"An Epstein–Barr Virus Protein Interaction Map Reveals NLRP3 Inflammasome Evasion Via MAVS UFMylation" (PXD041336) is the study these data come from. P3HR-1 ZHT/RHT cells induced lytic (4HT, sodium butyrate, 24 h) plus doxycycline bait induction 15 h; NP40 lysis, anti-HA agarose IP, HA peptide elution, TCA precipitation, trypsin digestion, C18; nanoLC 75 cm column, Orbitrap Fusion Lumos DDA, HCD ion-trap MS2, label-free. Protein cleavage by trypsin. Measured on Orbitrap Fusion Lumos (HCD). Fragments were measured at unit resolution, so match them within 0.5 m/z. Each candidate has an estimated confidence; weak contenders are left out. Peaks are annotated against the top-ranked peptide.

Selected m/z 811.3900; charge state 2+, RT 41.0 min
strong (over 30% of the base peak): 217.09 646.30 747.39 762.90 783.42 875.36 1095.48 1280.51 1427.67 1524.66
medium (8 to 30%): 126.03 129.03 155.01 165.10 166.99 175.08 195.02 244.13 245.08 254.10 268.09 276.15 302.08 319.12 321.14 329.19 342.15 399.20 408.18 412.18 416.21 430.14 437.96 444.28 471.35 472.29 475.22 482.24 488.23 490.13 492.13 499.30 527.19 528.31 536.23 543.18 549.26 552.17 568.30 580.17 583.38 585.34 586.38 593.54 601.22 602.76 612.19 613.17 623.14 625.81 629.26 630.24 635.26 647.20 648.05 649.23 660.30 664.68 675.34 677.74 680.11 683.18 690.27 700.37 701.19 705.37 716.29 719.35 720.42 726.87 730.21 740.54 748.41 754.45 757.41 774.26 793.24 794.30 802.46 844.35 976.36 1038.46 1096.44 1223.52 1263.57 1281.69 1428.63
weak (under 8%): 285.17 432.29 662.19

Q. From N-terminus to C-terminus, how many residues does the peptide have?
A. Number of residues: 15.

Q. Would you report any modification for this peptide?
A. No.

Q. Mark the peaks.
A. 175.08 y1, 492.13 y4, 549.26 y5, 646.30 y6, 774.26 y7, 875.36 y8, 1038.46 y9, 1095.48 y10, 1223.52 y11, 1280.51 y12, 1427.67 y13, 1524.66 y14, 762.90 y14^2+, 195.02 b2, 342.15 b3, 399.20 b4, 527.19 b5, 747.39 b7, 976.36 b9, 321.14 y2-NH3, 475.22 y4-NH3, 629.26 y6-NH3, 1263.57 y12-NH3, 166.99 a2, 499.30 a5, 719.35 a7, 802.46 p-H2O^2+, 528.31 b5 isotope, 630.24 y6-NH3 isotope, 647.20 y6 isotope, 748.41 b7 isotope, 1096.44 y10 isotope, 1281.69 y12 isotope, 1428.63 y13 isotope

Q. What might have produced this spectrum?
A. PPFGQGYTQPGPGYR [99%]

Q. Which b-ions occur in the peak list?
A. b2, b3, b4, b5, b7 and b9.